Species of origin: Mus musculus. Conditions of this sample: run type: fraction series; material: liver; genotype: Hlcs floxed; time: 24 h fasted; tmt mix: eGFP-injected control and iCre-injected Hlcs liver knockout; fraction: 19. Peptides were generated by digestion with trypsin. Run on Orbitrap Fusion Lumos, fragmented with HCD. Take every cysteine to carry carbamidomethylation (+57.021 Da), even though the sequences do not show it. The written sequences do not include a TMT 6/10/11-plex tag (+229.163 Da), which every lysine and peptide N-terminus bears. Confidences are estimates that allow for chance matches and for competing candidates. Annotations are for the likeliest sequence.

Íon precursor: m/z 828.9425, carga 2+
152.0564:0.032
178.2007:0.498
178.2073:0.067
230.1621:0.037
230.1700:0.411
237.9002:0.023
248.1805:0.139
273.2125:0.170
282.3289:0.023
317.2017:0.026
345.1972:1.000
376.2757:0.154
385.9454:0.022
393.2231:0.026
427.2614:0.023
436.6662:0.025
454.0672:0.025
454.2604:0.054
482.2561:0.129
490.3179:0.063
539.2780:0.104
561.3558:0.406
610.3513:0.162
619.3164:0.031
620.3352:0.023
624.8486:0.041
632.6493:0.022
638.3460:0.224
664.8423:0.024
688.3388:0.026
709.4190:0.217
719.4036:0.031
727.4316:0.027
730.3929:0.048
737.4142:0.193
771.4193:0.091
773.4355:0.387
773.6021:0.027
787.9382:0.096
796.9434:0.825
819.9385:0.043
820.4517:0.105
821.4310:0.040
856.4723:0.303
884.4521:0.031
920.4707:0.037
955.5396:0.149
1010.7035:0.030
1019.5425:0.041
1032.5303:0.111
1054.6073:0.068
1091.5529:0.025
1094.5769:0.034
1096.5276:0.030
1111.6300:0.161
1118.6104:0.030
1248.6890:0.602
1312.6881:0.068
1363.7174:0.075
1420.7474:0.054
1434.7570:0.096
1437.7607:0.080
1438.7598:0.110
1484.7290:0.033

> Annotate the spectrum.
y1: 376.28
y2: 490.32
y3: 561.36
y5: 773.44
y6: 920.47
y7: 1019.54
y8: 1118.61
y10: 1312.69
b1: 345.20
b2: 482.26
b3: 539.28
b4: 638.35
b5: 737.41
b6: 884.45
b8: 1096.53
y6-CH4SO: 856.47
y7-CH4SO: 955.54
y8-CH4SO: 1054.61
y9-CH4SO: 1111.63
y10-CH4SO: 1248.69
b4-H2O: 620.34
b5-H2O: 719.40
b6-CH4SO: 820.45
b8-CH4SO: 1032.53
a1: 317.20
a2: 454.26
a4: 610.35
a5: 709.42
precursor-CH4SO(2+): 796.94
precursor-H2O(2+): 819.94
internal-HGVV: 393.22
cleaved tag: 230.17

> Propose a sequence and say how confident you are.
- N(+0.98)HGVVM(+15.99)PDANK, 0.99